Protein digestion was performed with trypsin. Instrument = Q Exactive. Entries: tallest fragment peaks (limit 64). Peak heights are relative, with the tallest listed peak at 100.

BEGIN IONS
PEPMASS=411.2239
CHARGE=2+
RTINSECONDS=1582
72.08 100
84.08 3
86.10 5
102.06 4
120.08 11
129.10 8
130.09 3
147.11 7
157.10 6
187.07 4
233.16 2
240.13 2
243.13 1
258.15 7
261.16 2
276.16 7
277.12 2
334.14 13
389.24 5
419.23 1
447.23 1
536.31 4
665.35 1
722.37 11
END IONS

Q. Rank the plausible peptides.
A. VGEFLEK (firm)

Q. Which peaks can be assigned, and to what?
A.
72.08,immonium V
334.14,internal GEF
722.37,y6
120.08,immonium F
129.10,a2
276.16,y2
258.15,a3
147.11,y1
157.10,b2
389.24,y3
86.10,immonium L/I
187.07,internal GE
536.31,y4
102.06,immonium E
84.08,immonium K-NH3
130.09,y1-NH3
233.16,internal FL-CO
261.16,internal FL
277.12,internal EF
447.23,internal GEFL
243.13,internal LE
665.35,y5

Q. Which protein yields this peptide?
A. HpcH/HpaI aldolase/citrate lyase domain-containing protein (LMXM_25_2010, E9AXT3), residues 229 to 235.

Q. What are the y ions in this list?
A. y1, y2, y3, y4, y5 and y6.

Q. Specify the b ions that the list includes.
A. b2.